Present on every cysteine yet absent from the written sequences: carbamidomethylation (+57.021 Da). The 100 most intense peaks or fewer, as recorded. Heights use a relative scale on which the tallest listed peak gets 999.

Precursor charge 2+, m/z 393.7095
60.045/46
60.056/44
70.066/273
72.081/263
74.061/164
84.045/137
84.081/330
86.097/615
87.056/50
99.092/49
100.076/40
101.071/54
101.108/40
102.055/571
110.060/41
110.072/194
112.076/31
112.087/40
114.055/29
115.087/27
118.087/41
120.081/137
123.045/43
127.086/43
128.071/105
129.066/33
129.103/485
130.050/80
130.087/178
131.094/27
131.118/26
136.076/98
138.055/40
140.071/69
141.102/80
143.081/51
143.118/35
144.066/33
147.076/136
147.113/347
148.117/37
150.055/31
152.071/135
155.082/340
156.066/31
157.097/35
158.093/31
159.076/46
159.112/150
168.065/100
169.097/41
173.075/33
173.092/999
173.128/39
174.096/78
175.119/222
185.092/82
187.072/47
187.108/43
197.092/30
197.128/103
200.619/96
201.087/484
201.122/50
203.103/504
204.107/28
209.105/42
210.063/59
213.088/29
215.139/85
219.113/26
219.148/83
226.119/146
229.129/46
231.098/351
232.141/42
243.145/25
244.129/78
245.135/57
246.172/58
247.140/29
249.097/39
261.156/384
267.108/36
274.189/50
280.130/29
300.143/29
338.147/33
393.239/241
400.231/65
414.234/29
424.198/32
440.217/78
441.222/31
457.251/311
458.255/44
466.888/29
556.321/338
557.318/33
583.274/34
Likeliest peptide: TEVGPAGR, probability 90%
Theoretical neutral mass: 785.4032 Da
Mass error: +1.6 ppm
Explained intensity: 31%
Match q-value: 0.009
From protein: Cuticle collagen 14 (col-14, P18834)
Residues: 265-272
Order not fixed by the main ion series: T1-E2, P5-A6
Identified fragments:
mz,ion
70.07,immonium P
72.08,immonium V
74.06,a1
84.05,immonium E-H2O
102.06,immonium E
112.09,immonium R-NH3
158.09,y1-NH3
175.12,y1
200.62,y4++
201.12,y4++ M+1
203.10,a2
204.11,a2 M+1
213.09,b2-H2O
226.12,int. GPA
229.13,y5++
231.10,b2
232.14,y2
400.23,y4
457.25,y5
458.26,y5 M+1
556.32,y6

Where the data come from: Species in the dataset: Caenorhabditis elegans and Homo sapiens. The enzyme used for digestion was trypsin. Fragmentation by HCD; spectra measured on Q Exactive HF.